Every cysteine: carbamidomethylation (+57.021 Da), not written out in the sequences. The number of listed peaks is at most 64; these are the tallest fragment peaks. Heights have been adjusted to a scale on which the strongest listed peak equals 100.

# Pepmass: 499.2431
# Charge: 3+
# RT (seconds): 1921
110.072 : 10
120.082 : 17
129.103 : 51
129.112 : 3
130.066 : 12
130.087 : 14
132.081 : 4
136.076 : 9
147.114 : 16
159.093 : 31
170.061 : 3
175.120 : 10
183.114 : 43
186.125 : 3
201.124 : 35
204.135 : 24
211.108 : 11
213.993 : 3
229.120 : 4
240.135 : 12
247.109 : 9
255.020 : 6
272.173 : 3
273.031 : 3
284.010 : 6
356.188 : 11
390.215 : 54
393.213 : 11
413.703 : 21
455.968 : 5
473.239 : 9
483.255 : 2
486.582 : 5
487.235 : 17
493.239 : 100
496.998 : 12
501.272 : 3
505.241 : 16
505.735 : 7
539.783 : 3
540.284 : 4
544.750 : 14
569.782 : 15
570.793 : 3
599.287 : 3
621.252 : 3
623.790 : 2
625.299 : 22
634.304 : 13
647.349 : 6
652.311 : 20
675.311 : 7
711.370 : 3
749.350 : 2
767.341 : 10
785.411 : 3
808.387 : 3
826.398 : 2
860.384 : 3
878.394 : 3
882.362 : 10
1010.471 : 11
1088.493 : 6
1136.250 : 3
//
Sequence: EVEKKDDFDWGK (99%)
Formula: C67H98N16O23
Monoisotopic mass: 1494.6991 Da
Error: +5.6 ppm
Intensity explained: 72%
Protein's organism: Homo sapiens
Measured neutral mass: 1494.707 Da
Peaks accounted for:
- 120.082: imm(F)
- 129.103: y1-H2O
- 130.087: y1-NH3
- 147.114: y1
- 159.093: imm(W)
- 186.125: y2-H2O
- 201.124: a2
- 204.135: y2
- 211.108: b2-H2O
- 229.120: b2
- 356.188: b6-H2O²⁺
- 390.215: y3
- 413.703: b7-H2O²⁺
- 487.235: y4-H2O
- 493.239: precursor-H2O³⁺
- 501.272: EKKD internal
- 505.241: y4
- 505.735: y8²⁺
- 544.750: b9-H2O²⁺
- 569.782: y9²⁺
- 625.299: y10-H2O²⁺
- 634.304: y10²⁺
- 652.311: y5
- 675.311: b11²⁺
- 711.370: b6-H2O
- 767.341: y6
- 826.398: b7-H2O
- 882.362: y7
- 1010.471: y8
- 1088.493: b9-H2O

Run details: The sample was obtained from Homo sapiens. The digesting enzyme was trypsin. How were the ions fragmented? By HCD.